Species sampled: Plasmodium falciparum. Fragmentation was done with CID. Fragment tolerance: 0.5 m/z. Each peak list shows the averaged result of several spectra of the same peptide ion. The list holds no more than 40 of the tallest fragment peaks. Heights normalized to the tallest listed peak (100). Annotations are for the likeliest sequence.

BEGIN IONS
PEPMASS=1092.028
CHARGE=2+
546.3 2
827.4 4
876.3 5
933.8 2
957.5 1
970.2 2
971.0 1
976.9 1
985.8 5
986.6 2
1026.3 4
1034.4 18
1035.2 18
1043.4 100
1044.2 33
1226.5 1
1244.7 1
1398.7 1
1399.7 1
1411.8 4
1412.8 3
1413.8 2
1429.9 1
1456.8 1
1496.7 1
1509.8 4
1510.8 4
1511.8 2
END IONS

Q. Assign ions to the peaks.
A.
- y13, 1509.8
- y15^2+, 876.3
- y16^2+, 933.8
- y18^2+, 1034.4
- b5, 546.3
- b9, 957.5
- b13, 1496.7
- y13-H3PO4, 1411.8
- y15-H3PO4^2+, 827.4
- y18-H3PO4^2+, 985.8
- b13-H3PO4, 1398.7
- b14-H3PO4, 1511.8
- b18-H3PO4^2+, 970.2
- parent-H3PO4^2+, 1043.4
- b13-H3PO4 13C, 1399.7
- y13 13C, 1510.8

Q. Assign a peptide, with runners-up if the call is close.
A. DSDDIKPSVS[Phospho]KEDLINSLK - 90% or DSDDIKPSVSKEDLINS[Phospho]LK - 5%
These differ only in where the modification sits.

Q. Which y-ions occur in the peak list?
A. y13, y15, y16 and y18.